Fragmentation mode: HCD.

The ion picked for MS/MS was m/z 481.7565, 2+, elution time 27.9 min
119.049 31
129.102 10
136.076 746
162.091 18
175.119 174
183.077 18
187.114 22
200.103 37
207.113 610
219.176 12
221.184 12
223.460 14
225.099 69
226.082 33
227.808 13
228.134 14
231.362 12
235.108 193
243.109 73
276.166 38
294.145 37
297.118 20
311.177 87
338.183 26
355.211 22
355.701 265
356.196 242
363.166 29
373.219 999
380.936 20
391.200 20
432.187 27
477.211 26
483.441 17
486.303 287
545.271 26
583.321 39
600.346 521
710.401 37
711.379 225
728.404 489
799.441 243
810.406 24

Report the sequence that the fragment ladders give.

For the precursor at m/z 481.7565 in charge state 2+, the neutral mass is 961.498 Da.

y-ion ladder, read starting at the C-terminus, from H2O plus a proton (19.018):
y1 175.119: +156.101 = R
y2 276.166: +101.047 = T
y3 373.219: +97.053 = P
y4 486.303: +113.084 = L/I
y5 600.346: +114.043 = N
y6 728.404: +128.058 = Q
y7 799.441: +71.037 = A
Intact peptide (MH+) less the final y ion: 163.06 = Y

From a start of one proton (1.007), the b ions read from the N-terminal end:
b2 235.108: +234.101 = possibly A + Y, or F + S, or H + P
b3 363.166: +128.058 = Q
b4 477.211: +114.045 = N

It matches YAQNIPTR, which is 961.498 Da by calculation. The mass differences alone cannot distinguish L from I.

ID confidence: 99%
Assignments: imm. Y = 136.076, y1 = 175.119, internal AQ = 200.103, a2 = 207.113, internal NI = 228.134, b2 = 235.108, internal QN = 243.109, y2 = 276.166, y3-H2O = 355.211, y6-H2O²⁺ = 355.701, y3-NH3 = 356.196, b3 = 363.166, y3 = 373.219, b4 = 477.211, y4 = 486.303, y5-NH3 = 583.321, y5 = 600.346, y6-H2O = 710.401, y6-NH3 = 711.379, y6 = 728.404, y7 = 799.441